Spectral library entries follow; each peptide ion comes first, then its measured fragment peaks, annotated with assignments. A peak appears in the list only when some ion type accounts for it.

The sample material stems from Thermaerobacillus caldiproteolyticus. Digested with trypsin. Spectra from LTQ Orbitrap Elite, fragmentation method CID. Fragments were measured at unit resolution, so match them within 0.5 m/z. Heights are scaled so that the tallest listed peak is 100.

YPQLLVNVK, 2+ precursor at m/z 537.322
233.13[5%] a2 | 261.10[8%] b2 | 360.24[11%] y3 | 389.21[4%] b3 | 407.38[5%] y7++ | 455.97[100%] y8++ | 459.30[19%] y4 | 474.29[4%] a4
502.31[8%] b4 | 503.25[3%] b4 13C | 572.43[26%] y5 | 573.36[8%] y5 13C | 587.40[3%] a5 | 615.38[5%] b5 | 685.50[22%] y6 | 686.49[8%] y6 13C
714.46[5%] b6 | 796.58[8%] y7-NH3 | 813.61[32%] y7 | 814.58[11%] y7 13C | 927.65[3%] b8
P(correct): 0.99

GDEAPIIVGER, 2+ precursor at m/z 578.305
302.10[5%] b3 | 345.20[3%] a4 | 355.16[8%] b4-H2O | 361.23[17%] y3 | 362.30[3%] y3 13C | 373.17[21%] b4 | 392.31[8%] y7++ | 460.30[16%] y4
461.26[3%] y4 13C | 492.34[3%] y9++ | 568.94[56%] p-H2O++ | 573.42[3%] y5 | 696.42[9%] b7 | 777.53[3%] b8-H2O | 783.56[100%] y7 | 784.55[34%] y7 13C
795.51[15%] b8 | 796.49[6%] b8 13C | 854.63[10%] y8 | 855.56[3%] y8 13C
P(correct): 0.99

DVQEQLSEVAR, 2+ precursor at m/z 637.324
246.23[22%] y2 | 343.28[20%] b3 | 345.22[33%] y3 | 454.27[10%] b4-H2O | 456.27[19%] y4-H2O | 472.19[16%] b4 | 474.26[35%] y4 | 530.32[74%] y9++
561.31[100%] y5 | 562.37[13%] y5 13C | 600.20[25%] b5 | 628.47[90%] p-H2O++ | 674.41[48%] y6 | 675.39[13%] y6 13C | 696.34[14%] b6-NH3 | 713.41[51%] b6
800.41[26%] b7 | 802.51[44%] y7 | 803.52[22%] y7 13C | 911.40[15%] b8-H2O | 929.43[20%] b8 | 931.57[60%] y8 | 932.54[14%] y8 13C | 1028.55[32%] b9
1059.62[11%] y9 | 1099.67[31%] b10 | 1100.84[11%] b10 13C
P(correct): 0.99

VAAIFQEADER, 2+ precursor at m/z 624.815
242.06[25%] b3 | 304.12[29%] y2 | 327.22[13%] a4 | 355.19[15%] b4 | 419.22[13%] y3 | 490.23[20%] y4 | 502.34[20%] b5 | 539.56[65%] y9++
615.67[65%] p-H2O++ | 747.38[45%] y6 | 748.34[17%] y6 13C | 759.48[13%] b7 | 894.47[100%] y7 | 895.45[40%] y7 13C | 945.50[17%] b9 | 1007.50[21%] y8
1078.62[23%] y9
P(correct): 0.99

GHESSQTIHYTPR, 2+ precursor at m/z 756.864
373.14[24%] y3 | 536.25[42%] y4 | 659.89[30%] y11++ | 673.37[100%] y5 | 674.49[33%] y5 13C | 727.31[24%] b7 | 747.84[44%] p-H2O++ | 840.42[42%] b8
887.56[29%] y7 | 977.48[35%] b9 | 1102.76[22%] y9 | 1140.57[36%] b10 | 1189.77[42%] y10 | 1190.61[25%] y10 13C | 1241.72[20%] b11 | 1318.68[27%] y11
P(correct): 0.99